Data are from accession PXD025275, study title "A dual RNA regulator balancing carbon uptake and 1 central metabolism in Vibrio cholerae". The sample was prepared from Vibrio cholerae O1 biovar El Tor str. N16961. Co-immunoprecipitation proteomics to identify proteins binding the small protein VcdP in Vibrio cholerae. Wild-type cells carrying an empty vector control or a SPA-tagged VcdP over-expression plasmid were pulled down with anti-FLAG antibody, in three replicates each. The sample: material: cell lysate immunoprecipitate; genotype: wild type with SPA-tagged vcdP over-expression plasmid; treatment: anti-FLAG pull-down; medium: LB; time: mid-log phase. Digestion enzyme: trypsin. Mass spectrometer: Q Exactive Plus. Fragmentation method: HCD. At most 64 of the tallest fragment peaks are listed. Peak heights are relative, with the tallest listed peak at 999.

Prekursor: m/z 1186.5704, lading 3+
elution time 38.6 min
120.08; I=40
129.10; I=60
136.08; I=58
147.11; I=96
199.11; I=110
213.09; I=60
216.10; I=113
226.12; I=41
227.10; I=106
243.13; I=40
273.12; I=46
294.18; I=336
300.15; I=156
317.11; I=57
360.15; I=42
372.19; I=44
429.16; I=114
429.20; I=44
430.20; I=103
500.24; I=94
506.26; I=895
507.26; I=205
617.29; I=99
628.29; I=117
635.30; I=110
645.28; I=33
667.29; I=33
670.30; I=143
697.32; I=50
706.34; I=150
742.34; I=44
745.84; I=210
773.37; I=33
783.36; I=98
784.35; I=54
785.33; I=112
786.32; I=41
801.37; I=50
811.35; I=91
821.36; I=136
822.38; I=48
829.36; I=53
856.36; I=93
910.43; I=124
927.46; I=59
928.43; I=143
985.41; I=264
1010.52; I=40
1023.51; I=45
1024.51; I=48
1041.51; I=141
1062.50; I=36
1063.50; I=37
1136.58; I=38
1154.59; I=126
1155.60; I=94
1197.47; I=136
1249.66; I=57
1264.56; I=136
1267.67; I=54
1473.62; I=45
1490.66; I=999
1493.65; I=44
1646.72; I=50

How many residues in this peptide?
Its length is 35 residues.

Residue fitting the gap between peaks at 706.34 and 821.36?
The gap amounts to 115.02; the matching residue is aspartate (D) at residue mass 115.03.

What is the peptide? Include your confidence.
ADIEAQGGSVLLLSGGDINTGVPESDLQDAEPDFK, confident

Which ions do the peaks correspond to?
147.11,y1+
294.18,y2+
506.26,y4+
635.30,y5+
706.34,y6+
821.36,y7+
1062.50,y9+
1264.56,y11+
697.32,y12++
1490.66,y13+
745.84,y13++
300.15,b3+
429.20,b4+
500.24,b5+
628.29,b6+
742.34,b8+
829.36,b9+
928.43,b10+
1041.51,b11+
1154.59,b12+
1267.67,b13+
129.10,y1-H2O+
617.29,y5-H2O+
1473.62,y13-NH3+
811.35,b9-H2O+
910.43,b10-H2O+
1023.51,b11-H2O+
1136.58,b12-H2O+
1249.66,b13-H2O+
801.37,a9+
199.11,internal PE-CO
213.09,internal PD
216.10,internal NT
227.10,internal PE
243.13,internal IE
273.12,internal NTG
317.11,internal SGGD
360.15,internal PDF
372.19,internal NTGV
429.16,internal PESD
670.30,internal PESDLQ
120.08,immonium F
1024.51,b11-H2O+ iso1
1063.50,y9+ iso1

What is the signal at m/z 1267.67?
The identity of the m/z 1267.67 peak is b13+: the first 13 residues (ADIEAQGGSVLLL), charge 1+.

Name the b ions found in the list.
b3, b4, b5, b6, b8, b9, b10, b11, b12 and b13.

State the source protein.
5'-nucleotidase (nutA, Q9KQ30), residues 72 to 106.